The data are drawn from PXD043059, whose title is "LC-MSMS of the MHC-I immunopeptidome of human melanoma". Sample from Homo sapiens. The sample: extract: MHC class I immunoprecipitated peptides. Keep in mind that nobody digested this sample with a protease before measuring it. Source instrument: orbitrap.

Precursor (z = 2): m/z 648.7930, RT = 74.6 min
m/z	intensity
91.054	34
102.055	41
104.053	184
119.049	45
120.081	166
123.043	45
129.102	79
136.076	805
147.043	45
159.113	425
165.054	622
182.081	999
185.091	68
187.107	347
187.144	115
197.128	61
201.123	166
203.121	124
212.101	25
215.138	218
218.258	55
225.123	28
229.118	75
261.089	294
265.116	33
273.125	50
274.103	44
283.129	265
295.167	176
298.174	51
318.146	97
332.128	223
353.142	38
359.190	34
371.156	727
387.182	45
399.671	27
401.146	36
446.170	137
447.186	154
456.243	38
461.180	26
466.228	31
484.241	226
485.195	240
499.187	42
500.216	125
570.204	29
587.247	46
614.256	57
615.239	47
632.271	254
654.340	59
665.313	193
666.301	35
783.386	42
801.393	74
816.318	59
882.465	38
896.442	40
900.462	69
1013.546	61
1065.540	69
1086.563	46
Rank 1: SVMEANPSADLY (almost certain)
PTMs: none
Formula: C55H85N13O21S
Theoretical neutral mass: 1295.5704 Da
Precursor error: +0.8 ppm
Intensity explained: 64%
Backbone bonds with an ion: 6 of 11
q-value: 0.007
Protein: Phosphatidylinositol 4-kinase alpha (PI4KA, P42356)
Residues: 354-365
Species: Homo sapiens
Fragment assignments: 182.08 y1+; 295.17 y2+; 665.31 y6+; 187.11 b2+; 318.15 b3+; 447.19 b4+; 632.27 b6+; 500.22 b5-H2O+; 614.26 b6-H2O+; 615.24 b6-NH3+; 159.11 a2+; 185.09 internal-PS; 201.12 internal-DL-CO; 212.10 internal-NP; 229.12 internal-DL; 261.09 internal-ME; 274.10 internal-SAD; 332.13 internal-MEA; 371.16 internal-PSAD; 446.17 internal-MEAN; 484.24 internal-PSADL; 102.06 imm. E; 104.05 imm. M; 136.08 imm. Y